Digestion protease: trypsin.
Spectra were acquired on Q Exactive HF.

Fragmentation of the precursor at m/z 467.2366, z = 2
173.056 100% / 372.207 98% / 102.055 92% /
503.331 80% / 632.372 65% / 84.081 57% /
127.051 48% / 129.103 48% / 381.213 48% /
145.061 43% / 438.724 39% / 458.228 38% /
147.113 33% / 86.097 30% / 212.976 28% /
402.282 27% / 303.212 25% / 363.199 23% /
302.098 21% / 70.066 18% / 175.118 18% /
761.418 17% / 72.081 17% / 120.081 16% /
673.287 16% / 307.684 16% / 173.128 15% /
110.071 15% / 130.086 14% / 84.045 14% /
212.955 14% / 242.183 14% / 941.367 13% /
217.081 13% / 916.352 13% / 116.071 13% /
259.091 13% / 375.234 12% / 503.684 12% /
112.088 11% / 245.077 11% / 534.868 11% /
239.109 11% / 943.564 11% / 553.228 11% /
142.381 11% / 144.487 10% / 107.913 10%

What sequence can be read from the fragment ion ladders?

Precursor m/z = 467.2366, charge = 2+, neutral mass = 932.459 Da.

In the y series, reading runs from the C-terminus and begins at water plus a proton (19.018):
y1 147.113: +128.095 = K
y2 303.212: +156.099 = R
y3 402.282: +99.070 = V
y4 503.331: +101.049 = T
y5 632.372: +129.041 = E
y6 761.418: +129.046 = E
Final y -> MH+: 172.05 = a gap that fits D + G (order open)

For the b series, read from the N-terminus and start from a proton (1.007):
b2 173.056: +172.049 = a gap that fits D + G (order open)
b3 302.098: +129.042 = E

Sequence with mass gaps: {172.049}EETVRK.

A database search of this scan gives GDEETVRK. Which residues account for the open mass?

172.049: GD, 172.048 by calculation
The whole peptide comes to 932.456 Da, against 932.459 measured.

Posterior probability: 0.99
Fragment annotation: 72.081 is V immonium, 84.045 is E-H2O immonium, 84.081 is K-NH3 immonium, 102.055 is E immonium, 112.088 is R-NH3 immonium, 129.103 is y1-H2O, 130.086 is y1-NH3, 145.061 is a2, 147.113 is y1, 173.056 is b2, 217.081 is int DE-CO, 245.077 is int DE, 259.091 is int EE, 302.098 is b3, 303.212 is y2, 307.684 is y5-H2O^2, 372.207 is y6-H2O^2, 381.213 is y6^2, 402.282 is y3, 438.724 is y7^2, 458.228 is p-H2O^2, 503.331 is y4, 632.372 is y5, 761.418 is y6